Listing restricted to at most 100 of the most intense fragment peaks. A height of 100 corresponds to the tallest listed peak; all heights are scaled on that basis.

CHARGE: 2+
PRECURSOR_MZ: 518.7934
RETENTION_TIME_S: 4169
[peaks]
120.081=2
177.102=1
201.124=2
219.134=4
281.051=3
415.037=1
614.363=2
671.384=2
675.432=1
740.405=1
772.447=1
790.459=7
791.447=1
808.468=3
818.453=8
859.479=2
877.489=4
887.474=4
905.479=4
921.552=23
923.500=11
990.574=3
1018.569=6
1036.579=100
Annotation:
mz,ion
219.134,y2
808.468,y7
921.552,y8
614.363,b5
671.384,b6
818.453,b7
905.479,b8
790.459,y7-H2O
791.447,y7-NH3
887.474,b8-H2O
201.124,a2
877.489,a8
1036.579,p
120.081,immonium F
Candidate: DLRTKGFSL, 0.99
Formula: C46H77N13O14; Calculated monoisotopic mass: 1035.5713 Da; Cleavages seen: 6 of 8; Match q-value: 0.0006; Observed mass: 1035.572 Da

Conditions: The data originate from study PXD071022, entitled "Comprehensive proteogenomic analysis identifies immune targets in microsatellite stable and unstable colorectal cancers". This sample is of Homo sapiens origin. Experimental condition: material: primary tumor tissue (colon); clinical group: colorectal adenocarcinoma; extract: HLA class I peptides (W6/32 immunoprecipitation). The spectra come from peptides that were not subjected to protease digestion. The peptides were measured on Orbitrap Ascend.